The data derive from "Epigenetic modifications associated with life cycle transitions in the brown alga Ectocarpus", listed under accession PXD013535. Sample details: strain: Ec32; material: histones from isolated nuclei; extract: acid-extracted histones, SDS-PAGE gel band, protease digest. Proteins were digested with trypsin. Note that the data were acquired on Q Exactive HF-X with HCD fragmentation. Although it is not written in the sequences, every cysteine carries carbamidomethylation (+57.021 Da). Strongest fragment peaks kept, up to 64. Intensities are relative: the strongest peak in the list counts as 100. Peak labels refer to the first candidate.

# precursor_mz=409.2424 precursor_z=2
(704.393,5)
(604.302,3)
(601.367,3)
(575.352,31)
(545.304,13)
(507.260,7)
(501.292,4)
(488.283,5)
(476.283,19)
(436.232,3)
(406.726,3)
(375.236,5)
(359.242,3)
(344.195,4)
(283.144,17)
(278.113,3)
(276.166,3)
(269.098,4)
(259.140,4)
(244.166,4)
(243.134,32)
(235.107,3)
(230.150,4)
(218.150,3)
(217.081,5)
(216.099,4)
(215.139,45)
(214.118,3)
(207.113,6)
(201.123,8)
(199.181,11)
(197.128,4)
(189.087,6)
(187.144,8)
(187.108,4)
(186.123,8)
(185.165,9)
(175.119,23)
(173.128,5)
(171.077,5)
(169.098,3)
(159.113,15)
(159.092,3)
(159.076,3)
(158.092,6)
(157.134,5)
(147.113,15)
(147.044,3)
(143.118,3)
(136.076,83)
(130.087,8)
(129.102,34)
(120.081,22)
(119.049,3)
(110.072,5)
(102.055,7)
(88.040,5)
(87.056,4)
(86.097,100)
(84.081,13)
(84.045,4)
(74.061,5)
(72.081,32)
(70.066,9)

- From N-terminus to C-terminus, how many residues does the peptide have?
  7 residues.

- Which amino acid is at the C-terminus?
  Residue: arginine (R).

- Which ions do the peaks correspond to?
  y1 +R at 175.119, y2 +T at 276.166, y3 +V at 375.236, y4 +T at 476.283, y5 +V at 575.352, y6 +E at 704.393, b2 +LE at 243.134, y1-NH3 at 158.092, y2-NH3 at 259.140, a2 at 215.139, int VT-CO at 173.128, int VT at 201.123, imm V at 72.081, imm T at 74.061, imm E-H2O at 84.045, imm L/I at 86.097, imm E at 102.055

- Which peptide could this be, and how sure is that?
  LEVTVTR 0.99